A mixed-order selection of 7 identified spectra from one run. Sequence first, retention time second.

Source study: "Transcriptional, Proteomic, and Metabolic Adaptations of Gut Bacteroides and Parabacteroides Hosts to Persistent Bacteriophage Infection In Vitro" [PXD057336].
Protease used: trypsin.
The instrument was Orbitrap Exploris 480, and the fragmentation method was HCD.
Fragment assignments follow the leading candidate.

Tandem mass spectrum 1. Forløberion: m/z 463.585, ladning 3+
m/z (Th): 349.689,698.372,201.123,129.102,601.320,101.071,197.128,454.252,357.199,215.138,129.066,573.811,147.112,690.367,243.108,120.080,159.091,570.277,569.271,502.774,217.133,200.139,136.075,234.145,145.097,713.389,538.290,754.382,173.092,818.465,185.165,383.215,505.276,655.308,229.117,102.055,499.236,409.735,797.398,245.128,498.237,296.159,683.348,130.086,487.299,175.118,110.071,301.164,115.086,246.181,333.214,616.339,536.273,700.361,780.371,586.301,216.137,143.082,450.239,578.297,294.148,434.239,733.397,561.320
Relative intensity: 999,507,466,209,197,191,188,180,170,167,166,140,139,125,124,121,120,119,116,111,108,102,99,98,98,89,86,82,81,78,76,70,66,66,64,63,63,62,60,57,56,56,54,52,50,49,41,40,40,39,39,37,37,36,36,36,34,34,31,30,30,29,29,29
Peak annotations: 102.055 (a1), 129.102 (y1-H2O), 130.086 (y1-NH3), 147.112 (y1), 159.091 (immonium W), 215.138 (a2), 216.137 (y2-H2O), 234.145 (y2), 296.159 (b3-H2O), 333.214 (y3), 409.735 (y7²⁺), 502.774 (y8²⁺), 538.290 (y9²⁺), 561.320 (y5), 573.811 (y10²⁺), 578.297 (b10²⁺), 690.367 (y6), 818.465 (y7)
Proposed sequence: EIAAWKEEVVSK
Certainty: 99%
Other contenders: nothing close
Likely also present: DLPFAHAR (2+), giving 175.118 (y1), 229.117 (b2), 383.215 (y3), 454.252 (y4), 601.320 (y5), 698.372 (y6)
Recorded at 52.2 min

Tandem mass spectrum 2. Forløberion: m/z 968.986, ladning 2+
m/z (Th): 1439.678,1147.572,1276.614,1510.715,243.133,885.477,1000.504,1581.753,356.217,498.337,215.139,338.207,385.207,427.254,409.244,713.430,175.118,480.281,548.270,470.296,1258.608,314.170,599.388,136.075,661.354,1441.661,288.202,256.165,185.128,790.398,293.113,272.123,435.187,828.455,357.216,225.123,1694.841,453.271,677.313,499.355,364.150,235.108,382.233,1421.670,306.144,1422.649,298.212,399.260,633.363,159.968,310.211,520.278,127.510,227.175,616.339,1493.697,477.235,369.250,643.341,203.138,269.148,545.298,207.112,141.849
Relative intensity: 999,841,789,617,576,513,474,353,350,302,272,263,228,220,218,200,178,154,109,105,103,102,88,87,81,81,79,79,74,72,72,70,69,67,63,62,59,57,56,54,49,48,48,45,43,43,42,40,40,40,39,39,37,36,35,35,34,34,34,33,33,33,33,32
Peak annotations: 136.075 (immonium Y), 175.118 (y1), 185.128 (internal-LA), 207.112 (internal-AY-CO), 215.139 (a2), 225.123 (b2-H2O), 227.175 (internal-LL), 235.108 (internal-AY), 243.133 (b2), 256.165 (internal-LAA), 288.202 (y2), 293.113 (internal-YE), 298.212 (internal-LLA), 306.144 (internal-AAY), 338.207 (b3-H2O), 356.217 (b3), 364.150 (internal-AYE), 369.250 (internal-LLAA), 399.260 (a4), 409.244 (b4-H2O), 427.254 (b4), 435.187 (internal-AAYE), 480.281 (b5-H2O), 498.337 (y4), 599.388 (y5), 633.363 (a6), 643.341 (b6-H2O), 661.354 (b6), 713.430 (y6), 790.398 (b7), 828.455 (y7), 885.477 (y8), 1000.504 (y9), 1147.572 (y10), 1258.608 (y11-H2O), 1276.614 (y11), 1421.670 (y12-H2O), 1422.649 (y12-NH3), 1439.678 (y12), 1493.697 (y13-NH3), 1510.715 (y13), 1581.753 (y14), 1694.841 (y15)
Proposed sequence: ELLAAYEFDGDNTPIIR
Certainty: 99%
Other contenders: nothing close
Recorded at 96.9 min

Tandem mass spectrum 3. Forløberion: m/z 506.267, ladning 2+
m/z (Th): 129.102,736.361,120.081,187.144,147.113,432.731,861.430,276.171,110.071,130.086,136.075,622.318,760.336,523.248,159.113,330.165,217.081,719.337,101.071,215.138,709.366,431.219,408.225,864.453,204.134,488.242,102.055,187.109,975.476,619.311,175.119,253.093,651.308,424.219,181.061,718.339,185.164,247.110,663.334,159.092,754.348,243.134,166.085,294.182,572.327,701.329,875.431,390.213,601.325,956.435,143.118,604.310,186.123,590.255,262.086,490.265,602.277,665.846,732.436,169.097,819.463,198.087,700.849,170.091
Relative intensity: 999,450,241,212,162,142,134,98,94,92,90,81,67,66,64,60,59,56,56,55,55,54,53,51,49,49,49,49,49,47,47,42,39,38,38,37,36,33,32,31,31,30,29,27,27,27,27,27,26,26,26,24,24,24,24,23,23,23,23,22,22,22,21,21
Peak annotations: 120.081 (immonium F), 129.102 (y1-H2O), 130.086 (y1-NH3), 147.113 (y1), 276.171 (b2), 294.182 (y2), 390.213 (b3), 408.225 (y3), 424.219 (y7-NH3²⁺), 432.731 (y7²⁺), 523.248 (y4), 604.310 (b5), 622.318 (y5), 701.329 (b6-NH3), 718.339 (b6), 719.337 (y6-NH3), 736.361 (y6), 864.453 (y7)
Proposed sequence: FKNVDNFK
Certainty: 99%
Other contenders: nothing close
Recorded at 39.3 min

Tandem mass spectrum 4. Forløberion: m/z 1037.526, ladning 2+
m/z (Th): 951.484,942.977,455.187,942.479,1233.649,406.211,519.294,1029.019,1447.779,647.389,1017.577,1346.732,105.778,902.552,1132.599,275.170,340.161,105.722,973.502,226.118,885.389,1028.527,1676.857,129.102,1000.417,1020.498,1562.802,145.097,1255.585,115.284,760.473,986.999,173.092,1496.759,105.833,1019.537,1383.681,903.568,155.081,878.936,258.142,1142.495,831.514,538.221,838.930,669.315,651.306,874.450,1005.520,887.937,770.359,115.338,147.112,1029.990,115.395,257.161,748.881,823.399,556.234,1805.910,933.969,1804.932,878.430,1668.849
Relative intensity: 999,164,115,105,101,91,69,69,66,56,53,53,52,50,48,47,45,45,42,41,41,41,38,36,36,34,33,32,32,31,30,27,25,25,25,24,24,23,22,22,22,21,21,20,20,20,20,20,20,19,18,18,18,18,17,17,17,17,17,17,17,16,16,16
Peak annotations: 129.102 (y1-H2O), 145.097 (a2), 147.112 (y1), 155.081 (b2-H2O), 173.092 (b2), 226.118 (internal-APG), 257.161 (y2-H2O), 258.142 (y2-NH3), 275.170 (y2), 340.161 (internal-PGAN), 406.211 (y3), 455.187 (internal-PGAND), 519.294 (y4), 556.234 (internal-PGANDT), 647.389 (y5), 760.473 (y6), 823.399 (b9-H2O), 831.514 (y7), 838.930 (y15²⁺), 874.450 (y16²⁺), 902.552 (y8), 942.479 (y18-H2O²⁺), 942.977 (y18-NH3²⁺), 951.484 (y18²⁺), 986.999 (y19²⁺), 1017.577 (y9), 1028.527 (precursor-H2O²⁺), 1029.019 (precursor-NH3²⁺), 1132.599 (y10), 1233.649 (y11), 1346.732 (y12), 1447.779 (y13), 1562.802 (y14), 1668.849 (b17), 1676.857 (y15)
Proposed sequence: TAPGANDTLTDDAALKIMQK
Certainty: 99%
Other contenders: nothing close
Recorded at 68.3 min

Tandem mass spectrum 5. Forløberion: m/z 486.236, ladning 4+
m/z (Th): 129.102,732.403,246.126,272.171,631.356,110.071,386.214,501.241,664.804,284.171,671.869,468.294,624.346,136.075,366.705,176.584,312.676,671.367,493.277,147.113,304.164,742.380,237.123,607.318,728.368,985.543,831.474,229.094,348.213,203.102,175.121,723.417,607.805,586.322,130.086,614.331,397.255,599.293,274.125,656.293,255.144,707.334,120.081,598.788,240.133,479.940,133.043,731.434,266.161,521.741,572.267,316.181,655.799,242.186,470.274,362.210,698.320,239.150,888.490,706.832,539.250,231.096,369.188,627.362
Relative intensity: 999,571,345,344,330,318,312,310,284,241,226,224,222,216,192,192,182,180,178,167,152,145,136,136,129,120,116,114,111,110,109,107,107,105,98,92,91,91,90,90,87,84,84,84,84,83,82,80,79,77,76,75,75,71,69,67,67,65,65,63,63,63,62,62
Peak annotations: 110.071 (immonium H), 133.043 (a1), 136.075 (immonium Y), 175.121 (y1), 246.126 (a2), 255.144 (y2-NH3), 272.171 (y2), 274.125 (b2), 369.188 (y3-NH3), 386.214 (y3), 501.241 (y4), 521.741 (b8²⁺), 572.267 (b9²⁺), 614.331 (y5), 655.799 (b11-H2O²⁺), 656.293 (b11-NH3²⁺), 664.804 (b11²⁺), 698.320 (y12-NH3²⁺), 706.832 (y12²⁺), 707.334 (y12²⁺+i), 728.368 (y6)
Proposed sequence: C[+57.0215]IQKPYDHTANLDNPR
Certainty: 99%
Other contenders: nothing close
Likely also present: IKNNPGVTYALHK (3+), giving 147.113 (y1), 242.186 (b2), 284.171 (y2), 397.255 (y3), 468.294 (y4), 470.274 (b4), 624.346 (b6), 631.356 (y5), 723.417 (b7), 732.403 (y6), 831.474 (y7), 888.490 (y8), 985.543 (y9)
Recorded at 40.1 min

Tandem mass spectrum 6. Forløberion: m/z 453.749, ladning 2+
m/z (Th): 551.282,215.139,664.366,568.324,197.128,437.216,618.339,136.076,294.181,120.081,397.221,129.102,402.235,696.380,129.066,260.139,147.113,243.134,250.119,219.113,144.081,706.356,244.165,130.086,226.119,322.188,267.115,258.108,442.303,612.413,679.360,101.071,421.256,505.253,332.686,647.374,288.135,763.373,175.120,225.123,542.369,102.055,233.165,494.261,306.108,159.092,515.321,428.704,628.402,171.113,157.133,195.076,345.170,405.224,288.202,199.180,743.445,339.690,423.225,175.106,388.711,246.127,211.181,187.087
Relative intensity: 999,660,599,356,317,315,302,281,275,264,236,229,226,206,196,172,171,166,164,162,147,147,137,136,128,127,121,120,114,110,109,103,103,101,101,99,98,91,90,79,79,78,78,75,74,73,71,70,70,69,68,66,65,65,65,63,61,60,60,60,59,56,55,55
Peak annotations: 102.055 (a1), 120.081 (immonium F), 129.102 (y1-H2O), 130.086 (y1-NH3), 147.113 (y1), 215.139 (a2), 225.123 (b2-H2O), 243.134 (b2), 258.108 (internal-GAE), 294.181 (y2), 332.686 (y6²⁺), 423.225 (y3), 494.261 (y4), 551.282 (y5), 664.366 (y6)
Proposed sequence: EIIGAEFK
Certainty: 99%
Other contenders: nothing close
Recorded at 57.8 min

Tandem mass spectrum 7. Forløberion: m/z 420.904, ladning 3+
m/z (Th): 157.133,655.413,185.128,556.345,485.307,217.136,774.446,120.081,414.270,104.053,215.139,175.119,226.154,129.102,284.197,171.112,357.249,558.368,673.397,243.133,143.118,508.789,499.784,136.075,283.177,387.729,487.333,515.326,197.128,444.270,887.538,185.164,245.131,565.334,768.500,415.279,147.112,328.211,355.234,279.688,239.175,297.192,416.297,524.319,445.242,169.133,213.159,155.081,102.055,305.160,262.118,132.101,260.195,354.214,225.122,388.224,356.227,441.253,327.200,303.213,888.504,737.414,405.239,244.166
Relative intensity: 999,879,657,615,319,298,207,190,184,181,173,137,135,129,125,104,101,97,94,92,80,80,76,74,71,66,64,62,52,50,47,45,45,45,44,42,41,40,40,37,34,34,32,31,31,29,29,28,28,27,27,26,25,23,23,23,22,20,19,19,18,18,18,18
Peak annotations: 102.055 (immonium E), 104.053 (immonium M), 129.102 (y1-H2O), 147.112 (y1), 217.136 (a2), 245.131 (b2), 279.688 (y5²⁺), 303.213 (y2), 387.729 (y7²⁺), 416.297 (y3), 444.270 (y8²⁺), 487.333 (y4), 499.784 (y9-H2O²⁺), 508.789 (y9²⁺), 558.368 (y5), 565.334 (y10²⁺), 673.397 (y6), 774.446 (y7), 887.538 (y8)
Proposed sequence: MIEITDAALRK
Certainty: 99%
Other contenders: nothing close
Likely also present: ALVAAGPKL (2+), giving 132.101 (y1), 185.128 (b2), 260.195 (y2), 284.197 (b3), 355.234 (b4), 357.249 (y3), 414.270 (y4), 485.307 (y5), 556.345 (y6), 655.413 (y7), 768.500 (y8)
Recorded at 56.4 min